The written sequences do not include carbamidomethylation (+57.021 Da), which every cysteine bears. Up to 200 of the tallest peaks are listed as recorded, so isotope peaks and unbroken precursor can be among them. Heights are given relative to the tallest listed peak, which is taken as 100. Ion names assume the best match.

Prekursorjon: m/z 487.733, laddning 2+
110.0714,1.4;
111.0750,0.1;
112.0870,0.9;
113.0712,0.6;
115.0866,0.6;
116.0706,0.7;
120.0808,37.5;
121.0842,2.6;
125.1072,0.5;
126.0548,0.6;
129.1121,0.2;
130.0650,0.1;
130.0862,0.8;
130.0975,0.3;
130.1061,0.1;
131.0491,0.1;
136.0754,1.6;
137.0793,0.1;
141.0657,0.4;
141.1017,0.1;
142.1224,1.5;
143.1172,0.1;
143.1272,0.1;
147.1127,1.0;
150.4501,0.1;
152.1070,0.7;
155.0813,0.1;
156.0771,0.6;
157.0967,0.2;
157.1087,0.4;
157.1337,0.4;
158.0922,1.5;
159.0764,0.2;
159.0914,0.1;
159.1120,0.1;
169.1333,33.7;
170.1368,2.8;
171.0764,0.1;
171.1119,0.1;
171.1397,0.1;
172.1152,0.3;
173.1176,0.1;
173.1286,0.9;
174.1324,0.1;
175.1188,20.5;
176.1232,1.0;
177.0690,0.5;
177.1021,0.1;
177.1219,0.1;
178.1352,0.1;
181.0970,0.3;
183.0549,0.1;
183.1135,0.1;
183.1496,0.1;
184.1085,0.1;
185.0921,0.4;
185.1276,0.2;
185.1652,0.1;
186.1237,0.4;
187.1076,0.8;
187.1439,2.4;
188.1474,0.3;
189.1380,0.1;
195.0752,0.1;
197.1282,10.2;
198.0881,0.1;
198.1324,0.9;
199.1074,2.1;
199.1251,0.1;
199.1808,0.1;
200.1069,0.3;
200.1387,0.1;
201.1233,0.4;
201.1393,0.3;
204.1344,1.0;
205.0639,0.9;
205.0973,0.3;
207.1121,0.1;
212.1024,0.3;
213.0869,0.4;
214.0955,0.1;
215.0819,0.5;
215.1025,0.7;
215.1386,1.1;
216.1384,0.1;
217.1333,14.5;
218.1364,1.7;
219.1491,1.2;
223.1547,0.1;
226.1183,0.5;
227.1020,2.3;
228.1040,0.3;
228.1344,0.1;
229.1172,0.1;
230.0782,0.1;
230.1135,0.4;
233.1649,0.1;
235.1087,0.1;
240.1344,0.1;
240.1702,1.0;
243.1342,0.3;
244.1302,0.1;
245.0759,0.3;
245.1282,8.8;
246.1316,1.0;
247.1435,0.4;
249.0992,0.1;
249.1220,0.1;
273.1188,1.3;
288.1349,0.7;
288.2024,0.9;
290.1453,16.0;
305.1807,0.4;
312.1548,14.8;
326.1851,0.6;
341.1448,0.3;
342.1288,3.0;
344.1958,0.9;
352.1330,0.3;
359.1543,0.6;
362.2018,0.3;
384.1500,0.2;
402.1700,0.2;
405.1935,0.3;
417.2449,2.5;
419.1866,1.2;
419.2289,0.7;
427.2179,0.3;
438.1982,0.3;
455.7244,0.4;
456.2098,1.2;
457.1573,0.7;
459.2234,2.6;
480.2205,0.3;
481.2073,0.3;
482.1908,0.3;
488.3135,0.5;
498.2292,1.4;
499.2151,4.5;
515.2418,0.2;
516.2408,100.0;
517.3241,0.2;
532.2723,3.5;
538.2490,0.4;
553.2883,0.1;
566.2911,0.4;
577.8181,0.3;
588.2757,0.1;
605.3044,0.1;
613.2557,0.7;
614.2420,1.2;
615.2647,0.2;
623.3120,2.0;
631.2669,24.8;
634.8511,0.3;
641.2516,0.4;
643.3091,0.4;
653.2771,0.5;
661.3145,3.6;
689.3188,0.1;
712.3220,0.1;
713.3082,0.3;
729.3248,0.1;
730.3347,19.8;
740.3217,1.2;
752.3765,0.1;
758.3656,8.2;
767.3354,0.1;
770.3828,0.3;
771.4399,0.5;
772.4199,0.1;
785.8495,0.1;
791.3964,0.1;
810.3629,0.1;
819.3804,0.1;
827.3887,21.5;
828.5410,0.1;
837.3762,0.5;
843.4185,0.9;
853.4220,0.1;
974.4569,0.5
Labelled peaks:
  112.0870 imm. R-NH3
  120.0808 imm. F
  121.0842 imm. F isotope
  129.1121 imm. R
  157.1087 y1-H2O
  158.0922 y1-NH3
  169.1333 int PV-CO
  170.1368 int PV-CO isotope
  171.1397 int PV-CO 2nd isotope
  175.1188 y1
  176.1232 y1 isotope
  185.0921 int DP-CO
  187.1076 int VD-CO
  197.1282 int PV
  198.1324 int PV isotope
  199.1074 int PE-CO
  213.0869 int DP
  215.1025 int VD
  217.1333 a2
  218.1364 a2 isotope
  227.1020 int PE
  228.1040 int PE isotope
  245.0759 int ED
  245.1282 b2
  246.1316 b2 isotope
  273.1188 y2-NH3
  290.1453 y2
  312.1548 int PVD
  326.1851 b3-H2O
  342.1288 int DPE
  344.1958 b3
  405.1935 y7-H2O++
  419.1866 y3
  457.1573 int DPED
  459.2234 b4
  498.2292 y4-H2O
  499.2151 y4-NH3
  516.2408 y4
  538.2490 int PVDPE
  613.2557 y5-H2O
  614.2420 y5-NH3
  631.2669 y5
  653.2771 int PVDPED
  712.3220 y6-H2O
  713.3082 y6-NH3
  730.3347 y6
  810.3629 y7-NH3
  827.3887 y7
  974.4569 parent
Assignment: FPVDPEDR
P(correct): 99%
PTMs: none; Elemental formula: C43H63N11O15; Theoretical neutral mass: 973.4505 Da; Backbone bonds with an ion: 7 of 7; Protein's organism: Spodoptera frugiperda; Neutral mass: 973.451 Da; Order not fixed by the main ion series: none

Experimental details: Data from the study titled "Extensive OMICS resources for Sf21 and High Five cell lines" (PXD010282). Species listed for the study: Spodoptera frugiperda and Trichoplusia ni. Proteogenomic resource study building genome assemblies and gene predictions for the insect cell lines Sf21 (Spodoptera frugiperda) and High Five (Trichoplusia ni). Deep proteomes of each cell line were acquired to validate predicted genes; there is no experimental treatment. Conditions of this sample: strain: Sf21; material: cells; extract: tryptic peptides, high pH reversed-phase prefractionated; method: MaxQuant Andromeda peak list, HCD FTMS. Proteolysis: trypsin. Processing: isotope clusters collapsed and converted to charge 1; other peaks left as measured.